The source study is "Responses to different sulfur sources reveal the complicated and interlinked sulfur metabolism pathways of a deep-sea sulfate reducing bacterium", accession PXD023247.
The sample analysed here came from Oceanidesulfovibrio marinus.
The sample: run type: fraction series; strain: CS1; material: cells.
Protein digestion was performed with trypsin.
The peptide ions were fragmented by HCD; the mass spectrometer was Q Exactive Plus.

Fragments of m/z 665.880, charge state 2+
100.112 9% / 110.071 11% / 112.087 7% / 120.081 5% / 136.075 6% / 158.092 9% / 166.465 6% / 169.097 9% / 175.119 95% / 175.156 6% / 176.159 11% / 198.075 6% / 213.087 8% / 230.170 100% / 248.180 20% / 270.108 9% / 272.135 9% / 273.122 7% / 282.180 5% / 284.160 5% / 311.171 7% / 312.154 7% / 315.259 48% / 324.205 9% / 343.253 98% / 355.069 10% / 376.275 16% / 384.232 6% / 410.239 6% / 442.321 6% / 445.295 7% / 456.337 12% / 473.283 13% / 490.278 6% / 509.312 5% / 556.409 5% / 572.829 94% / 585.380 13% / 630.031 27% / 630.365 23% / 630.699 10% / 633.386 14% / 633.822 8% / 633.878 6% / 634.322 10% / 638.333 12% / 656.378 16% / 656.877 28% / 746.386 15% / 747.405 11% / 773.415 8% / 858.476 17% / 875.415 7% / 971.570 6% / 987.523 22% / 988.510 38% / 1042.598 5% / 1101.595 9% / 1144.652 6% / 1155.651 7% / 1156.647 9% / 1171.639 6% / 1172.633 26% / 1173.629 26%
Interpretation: [TMT6plex]-ILEGSELANR, 99%
PTMs: a TMT 6/10/11-plex tag on the N-terminus | Formula: C54[13C]4H100N15[15N]O19 | Calculated monoisotopic mass: 1329.7455 Da | Cleavages seen: 7 of 9 | Order not fixed by the main ion series: G4-E6
Annotation:
112.087 → R-NH3 immonium
158.092 → y1-NH3
175.119 → y1
230.170 → tag ion
272.135 → y2-NH3
315.259 → a1
343.253 → b1
456.337 → b2
473.283 → y4
585.380 → b3
656.877 → precursor-H2O^2
746.386 → y7
858.476 → b6
875.415 → y8
971.570 → b7
988.510 → y9
1042.598 → b8
1156.647 → b9